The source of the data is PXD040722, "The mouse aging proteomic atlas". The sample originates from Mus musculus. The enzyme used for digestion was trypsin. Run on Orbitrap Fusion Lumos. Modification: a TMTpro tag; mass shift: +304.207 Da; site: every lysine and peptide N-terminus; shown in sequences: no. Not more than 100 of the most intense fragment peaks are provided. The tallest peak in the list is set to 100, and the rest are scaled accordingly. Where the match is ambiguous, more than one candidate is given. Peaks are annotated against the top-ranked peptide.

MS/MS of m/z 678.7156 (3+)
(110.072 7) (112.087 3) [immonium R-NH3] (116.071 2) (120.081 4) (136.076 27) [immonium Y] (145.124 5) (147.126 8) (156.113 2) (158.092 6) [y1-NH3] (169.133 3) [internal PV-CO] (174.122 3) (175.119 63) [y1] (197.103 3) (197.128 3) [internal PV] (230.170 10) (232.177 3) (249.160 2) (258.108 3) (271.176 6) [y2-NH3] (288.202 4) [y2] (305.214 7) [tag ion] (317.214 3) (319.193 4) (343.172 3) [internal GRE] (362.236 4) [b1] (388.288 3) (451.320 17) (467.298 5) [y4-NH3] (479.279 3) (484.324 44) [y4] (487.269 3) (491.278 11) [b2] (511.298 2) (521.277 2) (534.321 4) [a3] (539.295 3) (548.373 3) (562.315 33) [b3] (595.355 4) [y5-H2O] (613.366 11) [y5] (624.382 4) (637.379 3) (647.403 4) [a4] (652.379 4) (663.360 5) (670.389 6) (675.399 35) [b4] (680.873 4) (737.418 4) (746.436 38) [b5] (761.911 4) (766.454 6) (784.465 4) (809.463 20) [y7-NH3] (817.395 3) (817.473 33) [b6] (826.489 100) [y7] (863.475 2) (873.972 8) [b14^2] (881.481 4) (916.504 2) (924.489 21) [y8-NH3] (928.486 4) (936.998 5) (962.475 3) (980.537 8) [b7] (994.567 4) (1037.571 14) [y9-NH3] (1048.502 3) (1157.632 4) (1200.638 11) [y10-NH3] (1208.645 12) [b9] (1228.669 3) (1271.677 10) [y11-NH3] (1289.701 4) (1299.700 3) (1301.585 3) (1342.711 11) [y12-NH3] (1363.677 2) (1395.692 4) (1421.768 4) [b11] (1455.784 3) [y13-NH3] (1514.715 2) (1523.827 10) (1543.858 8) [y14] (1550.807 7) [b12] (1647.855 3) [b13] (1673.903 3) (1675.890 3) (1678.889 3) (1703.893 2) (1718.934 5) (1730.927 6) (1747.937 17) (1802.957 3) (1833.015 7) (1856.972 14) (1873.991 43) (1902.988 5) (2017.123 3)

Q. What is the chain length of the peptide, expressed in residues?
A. 16 residues.

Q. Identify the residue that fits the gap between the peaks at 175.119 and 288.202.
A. The spacing of 113.083 matches leucine or isoleucine (L/I), whose residue mass is 113.084.

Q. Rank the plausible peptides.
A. GEALAAYLDGREPVLR
ID confidence: 99%
Not ruled out: none in contention

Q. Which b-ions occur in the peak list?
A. b1, b2, b3, b4, b5, b6, b7, b9, b11, b12, b13 and b14.

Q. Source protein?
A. Ras-interacting protein 1 (Rasip1, Q3U0S6), residues 525 to 540.

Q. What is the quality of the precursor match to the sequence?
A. Error +1.0 ppm vs. calculated m/z 678.7150.